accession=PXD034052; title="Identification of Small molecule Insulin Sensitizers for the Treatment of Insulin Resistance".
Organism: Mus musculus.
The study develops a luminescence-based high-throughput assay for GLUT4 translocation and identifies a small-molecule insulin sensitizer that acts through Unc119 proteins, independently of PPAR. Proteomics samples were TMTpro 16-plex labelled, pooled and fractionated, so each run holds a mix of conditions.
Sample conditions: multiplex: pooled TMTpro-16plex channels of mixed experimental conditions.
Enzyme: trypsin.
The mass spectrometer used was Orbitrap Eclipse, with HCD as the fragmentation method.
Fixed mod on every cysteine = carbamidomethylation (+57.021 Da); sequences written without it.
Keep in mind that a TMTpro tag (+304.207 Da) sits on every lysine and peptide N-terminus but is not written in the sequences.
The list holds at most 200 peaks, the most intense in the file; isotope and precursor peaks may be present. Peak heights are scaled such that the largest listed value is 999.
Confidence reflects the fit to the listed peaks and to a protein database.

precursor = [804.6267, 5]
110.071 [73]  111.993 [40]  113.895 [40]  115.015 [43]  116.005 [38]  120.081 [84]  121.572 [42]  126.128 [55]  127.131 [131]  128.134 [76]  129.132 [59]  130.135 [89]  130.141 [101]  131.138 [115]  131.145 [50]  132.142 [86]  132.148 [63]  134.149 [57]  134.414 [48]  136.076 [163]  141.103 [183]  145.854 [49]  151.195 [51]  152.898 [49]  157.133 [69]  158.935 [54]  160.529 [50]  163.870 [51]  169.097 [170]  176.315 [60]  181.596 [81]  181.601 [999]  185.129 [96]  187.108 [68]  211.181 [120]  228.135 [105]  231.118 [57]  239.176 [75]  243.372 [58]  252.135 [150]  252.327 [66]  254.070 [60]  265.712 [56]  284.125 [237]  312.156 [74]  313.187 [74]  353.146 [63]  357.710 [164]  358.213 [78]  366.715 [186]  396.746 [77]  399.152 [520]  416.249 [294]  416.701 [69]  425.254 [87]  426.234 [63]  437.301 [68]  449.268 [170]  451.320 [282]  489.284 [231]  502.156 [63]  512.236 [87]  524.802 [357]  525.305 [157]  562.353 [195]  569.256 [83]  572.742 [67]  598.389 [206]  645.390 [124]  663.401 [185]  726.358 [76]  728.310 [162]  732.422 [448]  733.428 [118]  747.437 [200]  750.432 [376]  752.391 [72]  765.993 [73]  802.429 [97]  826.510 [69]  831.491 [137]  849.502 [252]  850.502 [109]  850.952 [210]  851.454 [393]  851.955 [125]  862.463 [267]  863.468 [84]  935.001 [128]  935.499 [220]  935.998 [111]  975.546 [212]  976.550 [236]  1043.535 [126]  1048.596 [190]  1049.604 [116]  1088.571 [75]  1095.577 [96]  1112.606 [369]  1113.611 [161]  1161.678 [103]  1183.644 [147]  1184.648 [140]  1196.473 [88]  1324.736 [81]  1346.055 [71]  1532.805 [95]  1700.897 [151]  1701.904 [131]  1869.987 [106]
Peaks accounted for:
ion	m/z
internal PADD	399.152
b5-H2O	732.422
y16++ iso1	851.454
b5	750.432
y10	1112.606
y8	862.463
b6	849.502
internal PAD	284.125
y9 iso1	976.550
y18++ iso1	935.499
y9	975.546
y16++	850.952
y7	747.437
b3	562.353
b8	1048.596
b4	663.401
b2	449.268
imm(Y)	136.076
y10 iso1	1113.611
y16	1700.897
y11	1183.644
y11 iso1	1184.648
b6-H2O	831.491
y16 iso1	1701.904
reporter ion	127.131
y18++	935.001
y16++ iso2	851.955
b4-H2O	645.390
b5-H2O iso1	733.428
b8 iso1	1049.604
reporter ion	131.138
y18++ iso2	935.998
b6 iso1	850.502
b9	1161.678
reporter ion	130.141
y15++	802.429
y10-NH3	1095.577
y14	1532.805
reporter ion	130.135
internal PADDL	512.236
reporter ion	132.142
imm(F)	120.081
y8 iso1	863.468
b10	1324.736
reporter ion	128.134
internal QAI	313.187
imm(H)	110.071
reporter ion	132.148
reporter ion	129.132
reporter ion	134.149
reporter ion	126.128
reporter ion	131.145
First choice: GSITSVQAIYVPADDLTDPAPATTFAHLDATTVLSR, probability 90%
Modified residues: only the fixed ones; Elemental formula: C172[13C]7H285N43[15N]2O59; Precursor error: +2.8 ppm; Cleavages seen: 17 of 35; Protein match: ATP synthase F(1) complex catalytic subunit beta, mitochondrial (Atp5f1b, P56480); Residues: 352-387; Protein's organism: Mus musculus; Stretches of unproven order: G1-S2, Q7-A8, V11-D18, P19-A20, T23-F25, A30-R36